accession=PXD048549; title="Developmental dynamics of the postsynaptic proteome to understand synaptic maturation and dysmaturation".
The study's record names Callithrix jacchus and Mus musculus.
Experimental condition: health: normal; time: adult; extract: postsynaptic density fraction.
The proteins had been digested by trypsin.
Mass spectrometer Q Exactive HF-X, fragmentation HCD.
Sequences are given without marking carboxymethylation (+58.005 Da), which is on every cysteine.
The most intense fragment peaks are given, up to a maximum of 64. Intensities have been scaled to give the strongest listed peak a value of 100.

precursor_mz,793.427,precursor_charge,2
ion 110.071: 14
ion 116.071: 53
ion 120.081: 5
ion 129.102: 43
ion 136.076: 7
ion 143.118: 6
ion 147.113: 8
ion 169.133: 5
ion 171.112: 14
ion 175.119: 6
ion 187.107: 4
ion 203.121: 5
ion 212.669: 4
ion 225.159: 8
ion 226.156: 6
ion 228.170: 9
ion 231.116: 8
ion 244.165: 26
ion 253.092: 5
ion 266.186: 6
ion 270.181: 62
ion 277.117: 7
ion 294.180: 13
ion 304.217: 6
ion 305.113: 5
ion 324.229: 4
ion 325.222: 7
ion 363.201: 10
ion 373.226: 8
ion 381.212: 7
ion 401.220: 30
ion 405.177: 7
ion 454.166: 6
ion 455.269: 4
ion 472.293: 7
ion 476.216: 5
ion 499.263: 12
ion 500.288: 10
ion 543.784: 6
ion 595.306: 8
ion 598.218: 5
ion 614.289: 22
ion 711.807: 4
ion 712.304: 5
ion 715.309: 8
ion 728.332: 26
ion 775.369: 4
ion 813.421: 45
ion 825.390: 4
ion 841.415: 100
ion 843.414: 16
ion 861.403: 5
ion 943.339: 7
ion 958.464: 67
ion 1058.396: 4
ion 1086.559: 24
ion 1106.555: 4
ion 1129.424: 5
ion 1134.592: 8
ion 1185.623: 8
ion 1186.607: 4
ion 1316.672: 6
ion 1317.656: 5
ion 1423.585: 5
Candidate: GLVMVKPGSIQACPK
Assignment confidence: 99%
Could also be: none in contention
Modified residues: only the fixed ones | Elemental formula: C69H120N18O20S2 | Calculated mass: 1584.8368 Da | Explained intensity: 41% | Taxon: Callithrix jacchus | Precursor neutral mass: 1584.839 Da | Order taken from the database: G1-L2, G8-Q11
Fragment assignments: y9 (958.464); b3 (270.181); y1-H2O (129.102); b4 (401.220); y2 (244.165); y10 (1086.559); b2 (171.112); b5 (500.288); y11 (1185.623); a4 (373.226); y1 (147.113); y3 (405.177); int VKP (325.222); a5 (472.293); y12 (1316.672); y2-H2O (226.156); a2 (143.118); y10(2+) (543.784); y8 (861.403); y4 (476.216)